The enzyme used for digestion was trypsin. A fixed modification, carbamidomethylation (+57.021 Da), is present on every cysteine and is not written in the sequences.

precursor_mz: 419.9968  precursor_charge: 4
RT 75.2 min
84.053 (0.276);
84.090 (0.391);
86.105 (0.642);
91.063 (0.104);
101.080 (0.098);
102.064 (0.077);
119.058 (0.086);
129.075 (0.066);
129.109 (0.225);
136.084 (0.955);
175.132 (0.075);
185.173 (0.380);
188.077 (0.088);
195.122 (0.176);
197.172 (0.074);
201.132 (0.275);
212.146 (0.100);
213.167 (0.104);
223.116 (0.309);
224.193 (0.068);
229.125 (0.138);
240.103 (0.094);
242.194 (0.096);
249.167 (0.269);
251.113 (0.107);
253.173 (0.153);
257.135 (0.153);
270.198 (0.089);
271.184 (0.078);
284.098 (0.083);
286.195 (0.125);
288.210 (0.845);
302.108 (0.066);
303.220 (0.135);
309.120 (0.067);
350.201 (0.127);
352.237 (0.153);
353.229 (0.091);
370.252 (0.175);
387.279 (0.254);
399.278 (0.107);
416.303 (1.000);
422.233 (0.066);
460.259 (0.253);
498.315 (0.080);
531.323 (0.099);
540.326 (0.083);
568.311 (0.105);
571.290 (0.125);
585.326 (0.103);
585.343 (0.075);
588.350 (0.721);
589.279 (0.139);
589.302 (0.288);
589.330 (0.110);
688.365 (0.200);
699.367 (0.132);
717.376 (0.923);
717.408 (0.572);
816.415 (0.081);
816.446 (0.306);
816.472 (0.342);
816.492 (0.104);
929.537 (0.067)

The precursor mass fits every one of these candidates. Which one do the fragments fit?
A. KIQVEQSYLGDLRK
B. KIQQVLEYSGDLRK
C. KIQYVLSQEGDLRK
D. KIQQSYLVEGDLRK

D, namely KIQQSYLVEGDLRK. A count of matched b and y ions gives 5 for A, 5 for B, 6 for C and 9 for D.

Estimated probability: 0.99
Assignments: y2 = 303.220, y3 = 416.303, y4 = 531.323, y5 = 588.350, y6 = 717.376, y7 = 816.446, y8 = 929.537, b3 = 370.252, b4 = 498.315, b5 = 585.343, y3-NH3 = 399.278, y6-H2O = 699.367, y6-H2O++ = 350.201, b3-H2O = 352.237, b5-NH3 = 568.311, b7-H2O++ = 422.233